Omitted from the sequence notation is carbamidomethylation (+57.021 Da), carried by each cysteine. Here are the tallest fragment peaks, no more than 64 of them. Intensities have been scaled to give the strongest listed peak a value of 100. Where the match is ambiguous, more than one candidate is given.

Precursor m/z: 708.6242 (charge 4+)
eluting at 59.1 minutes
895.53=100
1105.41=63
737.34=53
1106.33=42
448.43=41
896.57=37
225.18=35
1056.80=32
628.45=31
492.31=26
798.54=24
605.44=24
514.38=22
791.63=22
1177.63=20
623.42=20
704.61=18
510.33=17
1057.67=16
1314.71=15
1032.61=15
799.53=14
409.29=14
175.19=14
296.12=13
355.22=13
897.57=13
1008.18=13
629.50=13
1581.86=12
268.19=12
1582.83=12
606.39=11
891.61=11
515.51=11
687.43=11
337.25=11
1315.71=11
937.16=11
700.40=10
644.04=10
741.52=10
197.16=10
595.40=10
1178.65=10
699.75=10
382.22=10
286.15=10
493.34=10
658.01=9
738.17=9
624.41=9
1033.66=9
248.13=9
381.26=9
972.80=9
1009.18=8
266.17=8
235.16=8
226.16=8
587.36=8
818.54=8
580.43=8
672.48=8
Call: HSALTIPPAAGPHPFASFHPGLNPLER [0.99]
Mods: none | Formula: C131H195N37O34 | Calculated mass: 2830.4667 Da | Mass error: +0.3 ppm | Order taken from the database: H1-S2, G11-H13, P14-F18, P24-E26
Assignments:
895.53=100 [y_8]
1105.41=63 [y_21^2]
737.34=53 [y_21^3]
1106.33=42 [unassigned]
448.43=41 [y_8^2]
896.57=37 [y_8 13C]
225.18=35 [b_2]
1056.80=32 [y_20^2]
628.45=31 [y_5]
492.31=26 [b_5-H2O]
798.54=24 [y_7]
605.44=24 [b_6-H2O]
514.38=22 [y_4]
791.63=22 [y_14^2]
1177.63=20 [unassigned]
623.42=20 [b_6]
704.61=18 [unassigned]
510.33=17 [b_5]
1057.67=16 [unassigned]
1314.71=15 [unassigned]
1032.61=15 [y_9]
799.53=14 [unassigned]
409.29=14 [b_4]
175.19=14 [y_1]
296.12=13 [b_3]
355.22=13 [unassigned]
897.57=13 [unassigned]
1008.18=13 [y_19^2]
629.50=13 [y_5 13C]
1581.86=12 [y_14]
268.19=12 [a_3]
1582.83=12 [y_14 13C]
606.39=11 [b_6-H2O 13C]
891.61=11 [b_18-H2O^2]
515.51=11 [unassigned]
687.43=11 [unassigned]
337.25=11 [unassigned]
1315.71=11 [unassigned]
937.16=11 [y_17^2]
700.40=10 [unassigned]
644.04=10 [unassigned]
741.52=10 [y_6]
197.16=10 [a_2]
595.40=10 [a_6]
1178.65=10 [unassigned]
699.75=10 [unassigned]
382.22=10 [unassigned]
286.15=10 [y_2-H2O]
493.34=10 [b_5-H2O 13C]
658.01=9 [unassigned]
738.17=9 [unassigned]
624.41=9 [b_6 13C]
1033.66=9 [y_9 13C]
248.13=9 [unassigned]
381.26=9 [a_4]
972.80=9 [y_18^2]
1009.18=8 [unassigned]
266.17=8 [unassigned]
235.16=8 [unassigned]
226.16=8 [unassigned]
587.36=8 [unassigned]
818.54=8 [unassigned]
580.43=8 [unassigned]
672.48=8 [y_19^3]

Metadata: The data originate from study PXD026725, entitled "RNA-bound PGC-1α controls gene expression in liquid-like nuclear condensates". The sample was sourced from Mus musculus. Proteolysis was carried out with trypsin. Fragment tolerance: 0.5 m/z.